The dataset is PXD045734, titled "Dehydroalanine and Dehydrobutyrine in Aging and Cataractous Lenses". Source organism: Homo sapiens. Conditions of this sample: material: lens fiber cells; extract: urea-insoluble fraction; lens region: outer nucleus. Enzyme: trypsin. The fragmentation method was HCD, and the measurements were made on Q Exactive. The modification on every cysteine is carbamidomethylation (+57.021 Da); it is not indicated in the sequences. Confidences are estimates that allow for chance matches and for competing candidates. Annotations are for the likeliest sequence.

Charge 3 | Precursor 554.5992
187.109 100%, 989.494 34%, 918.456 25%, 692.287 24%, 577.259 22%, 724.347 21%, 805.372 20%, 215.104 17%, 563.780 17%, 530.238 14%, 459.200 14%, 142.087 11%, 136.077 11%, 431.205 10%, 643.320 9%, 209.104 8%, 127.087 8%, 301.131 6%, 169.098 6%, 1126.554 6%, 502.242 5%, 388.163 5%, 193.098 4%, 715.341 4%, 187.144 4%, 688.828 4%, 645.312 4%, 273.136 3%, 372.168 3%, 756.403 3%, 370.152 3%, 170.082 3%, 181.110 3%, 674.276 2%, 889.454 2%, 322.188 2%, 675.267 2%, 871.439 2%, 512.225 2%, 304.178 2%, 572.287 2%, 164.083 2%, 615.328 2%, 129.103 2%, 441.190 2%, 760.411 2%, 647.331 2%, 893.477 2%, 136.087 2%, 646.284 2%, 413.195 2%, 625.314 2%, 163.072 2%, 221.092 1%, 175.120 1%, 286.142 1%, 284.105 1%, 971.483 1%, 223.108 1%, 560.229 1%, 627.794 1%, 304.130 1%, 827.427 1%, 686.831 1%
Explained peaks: y2 163.07, y5 577.26, y6 692.29, y7 805.37, y8 918.46, y9 989.49, y10 1126.55, y10 2+ 563.78, y11 2+ 645.31, y12 2+ 688.83, y13 2+ 724.35, b2 215.10, b3 286.14, y5-NH3 560.23, y6-H2O 674.28, y6-NH3 675.27, y9-H2O 971.48, y13-H2O 2+ 715.34, a2 187.11, int HA-CO 181.11, int HA 209.10, int YH-CO 273.14, int YH 301.13, int HAL 322.19, int SYH-H2O 370.15, int YHA 372.17, int SYH 388.16, int ASYH 459.20, immonium Y 136.08
Proposed peptide: DVASYHALLDREESG
Assignment confidence: 99%
Competing matches: -
Mods: none
Formula: C70H108N20O27
Bond coverage: 10 of 14
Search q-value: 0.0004
Species: Homo sapiens
Order taken from the database: D1-V2, R11-E13, S14-G15